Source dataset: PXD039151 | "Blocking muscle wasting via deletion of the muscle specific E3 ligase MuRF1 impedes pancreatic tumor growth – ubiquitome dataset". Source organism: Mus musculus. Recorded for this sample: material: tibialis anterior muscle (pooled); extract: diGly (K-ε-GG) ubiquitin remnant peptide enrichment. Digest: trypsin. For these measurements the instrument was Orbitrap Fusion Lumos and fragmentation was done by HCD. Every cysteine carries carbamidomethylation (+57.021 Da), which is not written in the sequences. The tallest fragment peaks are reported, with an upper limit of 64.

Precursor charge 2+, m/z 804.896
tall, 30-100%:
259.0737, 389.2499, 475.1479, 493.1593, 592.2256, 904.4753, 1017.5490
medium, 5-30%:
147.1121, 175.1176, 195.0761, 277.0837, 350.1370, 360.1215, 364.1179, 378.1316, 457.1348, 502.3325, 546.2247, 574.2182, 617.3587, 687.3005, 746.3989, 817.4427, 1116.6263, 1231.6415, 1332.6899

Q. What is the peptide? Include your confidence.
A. (ac)-SM(ox)TDVLSAEDIK(gg)K, almost certain

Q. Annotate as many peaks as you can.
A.
904.4753	y7+
1017.5490	y8+
493.1593	b4+
259.0737	b2-H2O+
475.1479	b4-H2O+
389.2499	y2+
592.2256	b5+
817.4427	y6+
1116.6263	y9+
1231.6415	y10+
277.0837	b2+
1332.6899	y11+
617.3587	y4+
746.3989	y5+
360.1215	b3-H2O+
502.3325	y3+
378.1316	b3+
574.2182	b5-H2O+
364.1179	int. M(ox)TD
350.1370	a3+
687.3005	b6-H2O+
147.1121	y1+

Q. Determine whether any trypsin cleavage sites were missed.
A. No, none.

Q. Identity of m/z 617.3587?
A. Ion: y4+. m/z: 617.3587. Corresponds to the last 4 residues (DIKK), charge 1+.